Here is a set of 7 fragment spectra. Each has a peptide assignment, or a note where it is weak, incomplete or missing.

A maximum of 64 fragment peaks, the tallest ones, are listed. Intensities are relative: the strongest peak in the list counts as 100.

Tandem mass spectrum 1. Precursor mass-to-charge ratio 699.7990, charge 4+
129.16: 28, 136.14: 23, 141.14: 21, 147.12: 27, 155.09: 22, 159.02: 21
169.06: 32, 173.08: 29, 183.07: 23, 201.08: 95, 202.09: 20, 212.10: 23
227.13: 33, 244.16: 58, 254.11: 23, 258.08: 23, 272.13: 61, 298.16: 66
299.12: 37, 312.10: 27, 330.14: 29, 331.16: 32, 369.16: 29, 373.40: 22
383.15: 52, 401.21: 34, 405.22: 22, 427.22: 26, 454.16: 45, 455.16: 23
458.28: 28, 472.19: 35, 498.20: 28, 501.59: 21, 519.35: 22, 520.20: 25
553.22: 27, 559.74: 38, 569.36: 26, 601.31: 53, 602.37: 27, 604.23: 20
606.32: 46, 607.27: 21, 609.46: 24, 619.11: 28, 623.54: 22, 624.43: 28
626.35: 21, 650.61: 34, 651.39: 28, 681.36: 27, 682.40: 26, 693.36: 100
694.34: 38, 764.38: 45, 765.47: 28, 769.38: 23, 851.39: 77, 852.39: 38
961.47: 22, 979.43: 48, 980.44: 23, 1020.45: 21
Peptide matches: {"EAAEAEPAEPSS(ph)PAAEAEGASASSTSSPK": "80%", "EAAEAEPAEPS(ph)SPAAEAEGASASSTSSPK": "15%"}
Organism: Mus musculus
Explained peaks (first sequence): 147.12 = y_1, 244.16 = y_2, 331.16 = y_3, 519.35 = y_5, 606.32 = y_6, 693.36 = y_7, 764.38 = y_8, 851.39 = y_9, 979.43 = y_11, 201.08 = b_2, 272.13 = b_3, 401.21 = b_4, 472.19 = b_5, 601.31 = b_6, 769.38 = b_8, 961.47 = y_11-H2O, 183.07 = b_2-H2O, 254.11 = b_3-H2O, 454.16 = b_5-H2O, 173.08 = a_2, 383.15 = b_4-H2O or y_8^2, 602.37 = b_6 isotope, 607.27 = y_6 isotope, 694.34 = y_7 isotope, 765.47 = y_8 isotope, 852.39 = y_9 isotope, 980.44 = y_11 isotope

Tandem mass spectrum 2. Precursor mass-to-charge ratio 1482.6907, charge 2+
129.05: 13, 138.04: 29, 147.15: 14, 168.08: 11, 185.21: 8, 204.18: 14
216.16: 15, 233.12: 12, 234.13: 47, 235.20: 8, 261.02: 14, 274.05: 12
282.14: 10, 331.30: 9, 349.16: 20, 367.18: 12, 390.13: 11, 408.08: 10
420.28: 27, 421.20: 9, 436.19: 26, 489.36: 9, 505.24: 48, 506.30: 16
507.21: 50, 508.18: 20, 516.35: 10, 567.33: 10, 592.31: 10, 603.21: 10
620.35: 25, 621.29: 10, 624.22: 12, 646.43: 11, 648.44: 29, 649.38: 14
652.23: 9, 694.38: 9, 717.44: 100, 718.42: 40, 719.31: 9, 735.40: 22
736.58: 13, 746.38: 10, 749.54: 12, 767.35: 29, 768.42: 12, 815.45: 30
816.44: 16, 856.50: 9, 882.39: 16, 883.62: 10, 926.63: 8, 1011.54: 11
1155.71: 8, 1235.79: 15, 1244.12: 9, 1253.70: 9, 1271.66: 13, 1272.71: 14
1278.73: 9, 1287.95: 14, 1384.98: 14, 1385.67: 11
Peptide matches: {"VLS(ph)PLRSPPLLGSES(ph)PYEDFLSADSK": "70%", "VLS(ph)PLRSPPLLGS(ph)ESPYEDFLSADSK": "20%"}
Organism: Mus musculus
Explained peaks (first sequence): 147.15 = y_1, 234.13 = y_2, 349.16 = y_3, 420.28 = y_4, 507.21 = y_5, 620.35 = y_6, 767.35 = y_7, 882.39 = y_8, 1011.54 = y_9, 1271.66 = y_11, 856.50 = y_15^2, 746.38 = b_6, 1253.70 = b_11, 129.05 = y_1-H2O, 216.16 = y_2-H2O, 282.14 = b_3-H3PO4, 648.44 = b_6-H3PO4, 735.40 = b_7-H3PO4, 815.45 = b_7-H2O, 1155.71 = b_11-H3PO4, 185.21 = a_2, 1235.79 = b_11-H2O or y_22-H2O^2, 421.20 = y_4 isotope, 508.18 = y_5 isotope, 621.29 = y_6 isotope, 649.38 = b_6-H3PO4 isotope, 736.58 = b_7-H3PO4 isotope, 768.42 = y_7 isotope

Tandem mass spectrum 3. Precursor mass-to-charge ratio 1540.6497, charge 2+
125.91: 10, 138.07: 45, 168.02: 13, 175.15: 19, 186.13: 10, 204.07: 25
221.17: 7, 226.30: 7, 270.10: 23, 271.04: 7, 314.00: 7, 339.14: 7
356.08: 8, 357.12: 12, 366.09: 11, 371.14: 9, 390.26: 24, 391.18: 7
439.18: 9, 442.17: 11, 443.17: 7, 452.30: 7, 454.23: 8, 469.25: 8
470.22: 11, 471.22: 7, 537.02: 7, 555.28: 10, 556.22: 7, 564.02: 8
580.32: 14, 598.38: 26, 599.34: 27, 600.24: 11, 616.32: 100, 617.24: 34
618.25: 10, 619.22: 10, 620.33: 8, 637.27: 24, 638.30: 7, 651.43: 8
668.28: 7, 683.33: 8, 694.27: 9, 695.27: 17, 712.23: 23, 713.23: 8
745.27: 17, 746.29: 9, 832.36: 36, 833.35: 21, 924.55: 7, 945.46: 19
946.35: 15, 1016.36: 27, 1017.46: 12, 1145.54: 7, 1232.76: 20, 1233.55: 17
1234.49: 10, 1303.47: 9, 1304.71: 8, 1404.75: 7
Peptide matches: no reliable match

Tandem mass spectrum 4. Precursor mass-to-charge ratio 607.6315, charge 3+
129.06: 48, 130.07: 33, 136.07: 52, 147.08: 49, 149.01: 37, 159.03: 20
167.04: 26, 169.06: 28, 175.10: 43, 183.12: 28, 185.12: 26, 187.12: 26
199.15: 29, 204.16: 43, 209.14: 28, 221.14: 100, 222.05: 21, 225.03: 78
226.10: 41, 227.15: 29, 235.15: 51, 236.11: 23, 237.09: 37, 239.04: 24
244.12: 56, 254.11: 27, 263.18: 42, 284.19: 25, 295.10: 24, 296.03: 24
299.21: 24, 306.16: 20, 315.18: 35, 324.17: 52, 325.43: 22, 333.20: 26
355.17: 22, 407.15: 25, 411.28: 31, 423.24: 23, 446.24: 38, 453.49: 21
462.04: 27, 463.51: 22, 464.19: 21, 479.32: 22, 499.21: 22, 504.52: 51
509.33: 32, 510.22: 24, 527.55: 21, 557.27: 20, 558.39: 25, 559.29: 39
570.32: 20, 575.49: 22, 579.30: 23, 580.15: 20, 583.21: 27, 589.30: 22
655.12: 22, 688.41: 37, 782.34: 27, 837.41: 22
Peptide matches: {"VSHVSTGGGAS(ph)LELLEGK": "40%", "VSHVST(ph)GGGASLELLEGK": "40%", "VSHVS(ph)TGGGASLELLEGK": "15%"}
Explained peaks (first sequence): 147.08 = y_1, 204.16 = y_2, 333.20 = y_3, 167.04 = y_3^2, 446.24 = y_4, 559.29 = y_5, 688.41 = y_6, 187.12 = b_2, 324.17 = b_3, 423.24 = b_4, 782.34 = b_9, 129.06 = y_1-H2O, 169.06 = b_2-H2O, 558.39 = b_12-H2O^2, 159.03 = a_2, 306.16 = b_3-H2O or b_6^2

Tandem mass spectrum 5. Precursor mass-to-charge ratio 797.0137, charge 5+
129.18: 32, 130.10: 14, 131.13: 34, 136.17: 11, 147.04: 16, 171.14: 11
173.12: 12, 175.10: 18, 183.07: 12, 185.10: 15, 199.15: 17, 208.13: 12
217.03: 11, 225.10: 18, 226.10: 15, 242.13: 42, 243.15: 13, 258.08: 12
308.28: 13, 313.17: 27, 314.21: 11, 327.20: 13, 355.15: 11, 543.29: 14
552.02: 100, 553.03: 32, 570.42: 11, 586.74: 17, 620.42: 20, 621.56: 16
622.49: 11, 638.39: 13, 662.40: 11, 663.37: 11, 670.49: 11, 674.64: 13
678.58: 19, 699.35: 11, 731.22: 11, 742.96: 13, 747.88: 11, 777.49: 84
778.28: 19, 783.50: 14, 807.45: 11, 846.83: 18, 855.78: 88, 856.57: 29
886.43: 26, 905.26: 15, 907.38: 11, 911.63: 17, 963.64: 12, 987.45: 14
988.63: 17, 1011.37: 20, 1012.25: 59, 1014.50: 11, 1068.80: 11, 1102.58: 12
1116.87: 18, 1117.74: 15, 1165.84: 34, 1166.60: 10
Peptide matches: {"LQASSEVQFHTPTKPPLPSKPQELAS(ph)PPGGRPTPAPR": "90%"}
Formula: C174H279N50O55P; Calculated mass: 3980.0310 Da; Precursor mass error: +0.3 ppm; Organism: Mus musculus; Order taken from the database: L1-Q2, S4-P12, T13-P18, S19-S26, P27-R31, P32-P36
Explained peaks: 175.10 = y_1, 638.39 = y_6, 1102.58 = y_11, 552.02 = y_11^2, 1012.25 = y_19^2, 242.13 = b_2, 313.17 = b_3, 663.37 = b_12^2, 620.42 = y_6-H2O, 678.58 = y_14-H3PO4^2, 225.10 = b_2-NH3, 855.78 = y_17-H3PO4^2 or y_16^2, 1165.84 = y_22^2 or y_32^3, 777.49 = precursor-H3PO4^5

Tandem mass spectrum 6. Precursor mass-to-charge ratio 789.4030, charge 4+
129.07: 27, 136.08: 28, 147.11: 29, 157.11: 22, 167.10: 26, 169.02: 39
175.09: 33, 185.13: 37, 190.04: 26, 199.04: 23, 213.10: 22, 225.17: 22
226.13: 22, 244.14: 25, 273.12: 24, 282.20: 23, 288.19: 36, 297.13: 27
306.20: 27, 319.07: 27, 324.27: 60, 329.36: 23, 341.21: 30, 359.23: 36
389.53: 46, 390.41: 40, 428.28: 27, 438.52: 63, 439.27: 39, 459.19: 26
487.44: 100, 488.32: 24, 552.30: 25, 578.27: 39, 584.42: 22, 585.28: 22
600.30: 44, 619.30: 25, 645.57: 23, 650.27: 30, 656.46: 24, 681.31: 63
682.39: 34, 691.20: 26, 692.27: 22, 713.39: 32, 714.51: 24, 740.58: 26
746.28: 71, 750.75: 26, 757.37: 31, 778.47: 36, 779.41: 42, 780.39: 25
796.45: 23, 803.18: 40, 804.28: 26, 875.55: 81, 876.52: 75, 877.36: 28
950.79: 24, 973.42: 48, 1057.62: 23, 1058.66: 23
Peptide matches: {"VSHYIINSSGPRPPVPPSPAQPPPGVS(ph)PSR": "95%"}
Formula: C138H217N40O43P; Calculated mass: 3153.5761 Da; Precursor mass error: +2.2 ppm; Organism: Mus musculus; Order taken from the database: V1-H3, Y4-I5, N7-G10, P13-V15, P16-Q21, P24-S27, P28-S29
Explained peaks: 175.09 = y_1, 359.23 = y_3, 779.41 = y_7, 973.42 = y_9, 324.27 = b_3, 600.30 = b_5, 713.39 = b_6, 1058.66 = b_10, 578.27 = b_11^2, 656.46 = b_12^2, 803.18 = b_15^2, 157.11 = y_1-H2O, 428.28 = y_4-H3PO4, 584.42 = y_6-H3PO4, 681.31 = y_7-H3PO4, 778.47 = y_8-H3PO4, 875.55 = y_9-H3PO4, 306.20 = b_3-H2O, 244.14 = b_4^2 or y_2-H2O, 487.44 = b_4 or y_9^2, 136.08 = immonium Y, 780.39 = y_7 isotope

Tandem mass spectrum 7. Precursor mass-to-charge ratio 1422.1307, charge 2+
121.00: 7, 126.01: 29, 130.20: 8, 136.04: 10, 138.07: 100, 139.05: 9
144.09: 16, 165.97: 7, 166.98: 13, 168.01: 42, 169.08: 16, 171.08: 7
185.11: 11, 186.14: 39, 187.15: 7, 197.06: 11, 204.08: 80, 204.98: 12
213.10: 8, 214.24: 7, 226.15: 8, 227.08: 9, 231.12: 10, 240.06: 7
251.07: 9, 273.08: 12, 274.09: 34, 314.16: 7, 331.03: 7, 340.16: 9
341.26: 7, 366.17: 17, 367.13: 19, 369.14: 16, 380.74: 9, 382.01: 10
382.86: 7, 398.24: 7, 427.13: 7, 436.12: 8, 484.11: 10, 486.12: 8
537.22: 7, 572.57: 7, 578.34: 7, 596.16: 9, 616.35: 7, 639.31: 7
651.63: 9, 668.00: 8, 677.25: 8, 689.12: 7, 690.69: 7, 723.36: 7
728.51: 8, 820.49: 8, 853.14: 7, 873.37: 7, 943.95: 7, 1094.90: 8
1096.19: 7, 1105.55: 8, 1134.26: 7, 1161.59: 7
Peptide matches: not identified

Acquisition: Sampled organism(s): Mus musculus. The instrument in this experiment was Orbitrap Fusion Lumos. The fragment scans are low resolution (about ±0.5 m/z).